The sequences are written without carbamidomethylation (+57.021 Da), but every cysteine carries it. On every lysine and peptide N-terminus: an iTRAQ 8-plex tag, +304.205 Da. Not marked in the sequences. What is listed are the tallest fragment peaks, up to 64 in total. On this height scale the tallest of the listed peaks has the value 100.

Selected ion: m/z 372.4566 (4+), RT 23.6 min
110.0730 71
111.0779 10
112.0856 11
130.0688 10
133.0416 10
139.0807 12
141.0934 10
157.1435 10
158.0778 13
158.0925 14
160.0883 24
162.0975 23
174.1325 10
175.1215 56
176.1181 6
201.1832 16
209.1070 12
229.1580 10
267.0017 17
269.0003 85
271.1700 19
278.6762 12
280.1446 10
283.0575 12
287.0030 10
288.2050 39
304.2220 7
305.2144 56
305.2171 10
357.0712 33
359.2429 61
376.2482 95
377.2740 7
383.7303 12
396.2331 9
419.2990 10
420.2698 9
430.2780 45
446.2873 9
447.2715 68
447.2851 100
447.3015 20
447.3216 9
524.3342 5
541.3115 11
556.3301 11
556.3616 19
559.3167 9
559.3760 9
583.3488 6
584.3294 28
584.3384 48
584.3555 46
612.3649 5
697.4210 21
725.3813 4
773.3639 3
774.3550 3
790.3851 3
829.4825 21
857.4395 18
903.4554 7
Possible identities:
1. AAHLCAEAALR, 99%
Modified residues: only the fixed ones
Chemical formula: C56[13C]7H107N20[15N]O18S
Precursor mass error: -3.8 ppm
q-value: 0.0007
From protein: Peptidase M24 domain-containing protein (PA2G4, A0ABI7ZN17)
Location: 145-155
Residues the ladder does not order: C5-A6
Fragment matches:
110.0730 71 immonium H
111.0779 10 immonium H M+1
112.0856 11 immonium R-NH3
130.0688 10 ?
133.0416 10 immonium C(cam)
139.0807 12 ?
141.0934 10 ?
157.1435 10 ?
158.0778 13 ?
158.0925 14 y1-NH3
160.0883 24 ?
162.0975 23 ?
174.1325 10 ?
175.1215 56 y1
176.1181 6 ?
201.1832 16 ?
209.1070 12 ?
229.1580 10 ?
267.0017 17 ?
269.0003 85 ?
271.1700 19 ?
278.6762 12 ?
280.1446 10 ?
283.0575 12 ?
287.0030 10 ?
288.2050 39 y2
304.2220 7 ?
305.2144 56 ?
305.2171 10 ?
357.0712 33 ?
359.2429 61 y3
376.2482 95 b1
377.2740 7 ?
383.7303 12 ?
396.2331 9 ?
419.2990 10 a2
420.2698 9 ?
430.2780 45 y4
446.2873 9 ?
447.2715 68 ?
447.2851 100 b2
447.3015 20 ?
447.3216 9 ?
524.3342 5 ?
541.3115 11 y5-H2O
556.3301 11 ?
556.3616 19 a3
559.3167 9 y5
559.3760 9 ?
583.3488 6 ?
584.3294 28 ?
584.3384 48 b3
584.3555 46 ?
612.3649 5 ?
697.4210 21 b4
725.3813 4 ?
773.3639 3 y7-NH3
774.3550 3 ?
790.3851 3 y7
829.4825 21 ?
857.4395 18 ?
903.4554 7 y8

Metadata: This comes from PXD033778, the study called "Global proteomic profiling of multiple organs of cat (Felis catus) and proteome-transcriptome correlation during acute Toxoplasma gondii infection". The sample under study is from Felis catus. The sample: time: 7 days post-infection. Protease: trypsin. The instrument in this experiment was TripleTOF 5600.